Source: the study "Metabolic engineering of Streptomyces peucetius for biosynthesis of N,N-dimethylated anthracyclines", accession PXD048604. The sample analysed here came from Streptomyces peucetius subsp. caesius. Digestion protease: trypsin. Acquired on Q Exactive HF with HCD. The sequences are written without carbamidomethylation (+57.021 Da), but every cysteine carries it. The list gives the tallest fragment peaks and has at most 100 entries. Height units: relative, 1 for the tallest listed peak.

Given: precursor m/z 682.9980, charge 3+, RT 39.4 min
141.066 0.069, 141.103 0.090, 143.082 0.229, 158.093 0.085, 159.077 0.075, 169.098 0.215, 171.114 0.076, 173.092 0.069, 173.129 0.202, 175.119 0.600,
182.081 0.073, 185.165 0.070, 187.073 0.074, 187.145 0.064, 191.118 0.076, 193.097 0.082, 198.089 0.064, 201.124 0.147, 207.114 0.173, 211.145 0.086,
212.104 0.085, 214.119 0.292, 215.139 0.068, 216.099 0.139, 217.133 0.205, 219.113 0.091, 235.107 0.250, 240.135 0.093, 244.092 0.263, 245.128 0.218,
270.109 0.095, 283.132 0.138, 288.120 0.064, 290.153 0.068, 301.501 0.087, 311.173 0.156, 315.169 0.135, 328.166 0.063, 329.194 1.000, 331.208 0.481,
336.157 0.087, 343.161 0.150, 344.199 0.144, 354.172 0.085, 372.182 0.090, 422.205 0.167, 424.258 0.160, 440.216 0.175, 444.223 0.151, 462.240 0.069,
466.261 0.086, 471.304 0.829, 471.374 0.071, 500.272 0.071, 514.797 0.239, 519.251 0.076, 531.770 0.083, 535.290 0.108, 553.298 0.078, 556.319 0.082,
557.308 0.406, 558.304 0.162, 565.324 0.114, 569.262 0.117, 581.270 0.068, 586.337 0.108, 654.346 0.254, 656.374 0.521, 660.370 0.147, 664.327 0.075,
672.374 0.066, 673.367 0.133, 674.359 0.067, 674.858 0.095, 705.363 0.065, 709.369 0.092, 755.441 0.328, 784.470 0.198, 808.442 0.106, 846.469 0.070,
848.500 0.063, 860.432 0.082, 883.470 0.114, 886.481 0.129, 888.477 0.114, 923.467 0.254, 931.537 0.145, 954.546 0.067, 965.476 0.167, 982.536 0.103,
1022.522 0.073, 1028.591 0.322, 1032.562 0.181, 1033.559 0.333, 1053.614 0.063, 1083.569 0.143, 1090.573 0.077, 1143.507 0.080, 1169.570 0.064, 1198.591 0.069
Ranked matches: {"AAAASGTEATDGGTMVVIDGPR": 0.90}
Elemental formula: C83H139N25O33S | Precursor error: +1.7 ppm | Explained intensity: 28% | Backbone bonds with an ion: 9 of 21 | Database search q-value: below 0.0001 | Order taken from the database: A4-T14, G20-P21
Fragment matches: 143.082 b2; 158.093 y1-NH3; 175.119 y1; 198.089 ASG-H2O internal; 214.119 b3; 216.099 ASG internal; 270.109 DGP internal; 288.120 GTE internal; 329.194 y3; 444.223 y4; 557.308 y5; 656.374 y6; 755.441 y7; 886.481 y8; 1083.569 y11-H2O; 1198.591 y12-H2O